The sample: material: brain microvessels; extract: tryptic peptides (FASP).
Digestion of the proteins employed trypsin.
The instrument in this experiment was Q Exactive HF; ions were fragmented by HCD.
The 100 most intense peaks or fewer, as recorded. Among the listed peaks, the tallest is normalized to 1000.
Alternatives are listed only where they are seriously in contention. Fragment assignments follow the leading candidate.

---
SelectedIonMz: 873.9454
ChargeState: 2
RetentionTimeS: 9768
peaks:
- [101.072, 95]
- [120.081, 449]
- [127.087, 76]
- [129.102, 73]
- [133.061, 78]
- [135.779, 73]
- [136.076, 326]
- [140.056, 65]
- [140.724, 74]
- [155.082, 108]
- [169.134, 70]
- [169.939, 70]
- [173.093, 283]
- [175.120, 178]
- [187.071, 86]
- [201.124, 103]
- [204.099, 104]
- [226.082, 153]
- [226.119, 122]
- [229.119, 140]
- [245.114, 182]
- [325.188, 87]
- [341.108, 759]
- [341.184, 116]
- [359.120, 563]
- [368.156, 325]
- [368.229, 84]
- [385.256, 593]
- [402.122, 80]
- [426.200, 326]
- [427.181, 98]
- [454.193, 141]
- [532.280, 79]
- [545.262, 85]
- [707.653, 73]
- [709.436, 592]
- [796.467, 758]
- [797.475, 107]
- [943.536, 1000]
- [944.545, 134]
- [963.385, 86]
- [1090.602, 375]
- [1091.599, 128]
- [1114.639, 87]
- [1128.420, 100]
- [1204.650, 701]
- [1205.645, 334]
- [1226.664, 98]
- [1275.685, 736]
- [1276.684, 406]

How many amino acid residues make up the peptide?
The peptide is 15 residues long.

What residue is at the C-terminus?
R (arginine).

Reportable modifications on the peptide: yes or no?
No, none.

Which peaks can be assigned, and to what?
* 175.120 = y1
* 385.256 = y3
* 709.436 = y6
* 796.467 = y7
* 943.536 = y8
* 1090.602 = y9
* 1204.650 = y10
* 1275.685 = y11
* 359.120 = b3
* 368.229 = y3-NH3
* 226.082 = b2-H2O
* 341.108 = b3-H2O
* 454.193 = b4-H2O
* 201.124 = int. DI-CO
* 229.119 = int. DI
* 325.188 = int. PLN
* 120.081 = F immonium
* 797.475 = y7 isotope
* 944.545 = y8 isotope
* 1091.599 = y9 isotope
* 1205.645 = y10 isotope
* 1276.684 = y11 isotope

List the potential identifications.
ENDIANFFSPLNPIR
Confidence: 0.99

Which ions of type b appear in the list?
b3.